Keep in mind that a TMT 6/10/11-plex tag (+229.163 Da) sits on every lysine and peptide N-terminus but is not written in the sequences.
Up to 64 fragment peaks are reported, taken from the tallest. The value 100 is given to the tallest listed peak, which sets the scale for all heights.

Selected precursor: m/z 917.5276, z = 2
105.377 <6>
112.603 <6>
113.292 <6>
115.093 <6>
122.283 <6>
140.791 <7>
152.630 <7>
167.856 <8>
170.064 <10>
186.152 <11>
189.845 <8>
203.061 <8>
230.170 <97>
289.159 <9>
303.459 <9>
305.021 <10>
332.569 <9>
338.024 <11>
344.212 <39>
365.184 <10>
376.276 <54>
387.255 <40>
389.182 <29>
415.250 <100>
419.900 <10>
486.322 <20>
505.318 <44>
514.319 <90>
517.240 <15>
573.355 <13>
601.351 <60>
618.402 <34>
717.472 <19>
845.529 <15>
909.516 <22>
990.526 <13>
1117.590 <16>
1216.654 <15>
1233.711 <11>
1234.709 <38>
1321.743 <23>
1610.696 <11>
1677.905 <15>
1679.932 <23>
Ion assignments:
y1 376.276
y2 505.318
y3 618.402
y4 717.472
y5 845.529
y8 1233.711
b1 344.212
b2 415.250
b3 514.319
b4 601.351
b8 1117.590
b9 1216.654
a2 387.255
a3 486.322
a4 573.355
PYQ internal 389.182
PYQQ internal 517.240
tag ion 230.170
Peptide candidates:
1. NAVSPYQQVIEK, probability 0.99
PTMs: only the fixed ones
Molecular formula: C77[13C]8H138N18[15N]2O24
Bond coverage: 9 of 11
Protein's organism: Canis lupus
Observed mass: 1833.041 Da

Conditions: Sample species: Canis lupus familiaris. The sample: strain: MDCK-II. Proteolysis: trypsin. MS/MS acquired on Orbitrap Fusion Lumos.